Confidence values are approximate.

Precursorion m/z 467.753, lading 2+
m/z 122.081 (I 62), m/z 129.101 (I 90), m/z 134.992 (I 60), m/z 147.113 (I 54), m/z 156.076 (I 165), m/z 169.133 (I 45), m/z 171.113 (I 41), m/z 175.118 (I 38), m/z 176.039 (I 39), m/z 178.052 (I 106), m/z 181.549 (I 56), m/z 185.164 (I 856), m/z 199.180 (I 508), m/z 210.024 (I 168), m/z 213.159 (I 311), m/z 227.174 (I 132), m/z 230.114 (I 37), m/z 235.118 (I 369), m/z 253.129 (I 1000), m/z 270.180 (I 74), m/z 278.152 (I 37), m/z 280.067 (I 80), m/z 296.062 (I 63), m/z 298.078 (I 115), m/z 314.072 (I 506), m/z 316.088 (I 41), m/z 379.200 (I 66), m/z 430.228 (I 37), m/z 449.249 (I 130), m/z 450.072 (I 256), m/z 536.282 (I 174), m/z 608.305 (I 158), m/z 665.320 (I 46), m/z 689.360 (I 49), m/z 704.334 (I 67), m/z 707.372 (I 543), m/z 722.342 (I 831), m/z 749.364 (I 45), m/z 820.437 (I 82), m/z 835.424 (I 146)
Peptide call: VLGESPVPH, confident
PTMs: none
Formula: C42H67N11O13
Calculated mass: 933.4920 Da
Cleavages seen: 7 of 8
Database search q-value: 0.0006
Observed mass: 933.491 Da
Specificity: one end was not made by the enzyme
Stretches of unproven order: P6-V7
Peak labels:
m/z 156.08: y1
m/z 171.11: internal-LG
m/z 185.16: a2
m/z 213.16: b2
m/z 235.12: y2-H2O
m/z 253.13: y2
m/z 270.18: b3
m/z 449.25: y4
m/z 536.28: y5
m/z 665.32: y6
m/z 704.33: y7-H2O
m/z 722.34: y7
m/z 835.42: y8

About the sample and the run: The sample originates from Homo sapiens. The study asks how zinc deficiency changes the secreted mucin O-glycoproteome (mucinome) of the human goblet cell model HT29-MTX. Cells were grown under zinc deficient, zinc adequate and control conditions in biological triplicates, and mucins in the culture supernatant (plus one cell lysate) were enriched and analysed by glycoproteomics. Protein digestion was performed with trypsin. Instrument: Orbitrap Eclipse, HCD.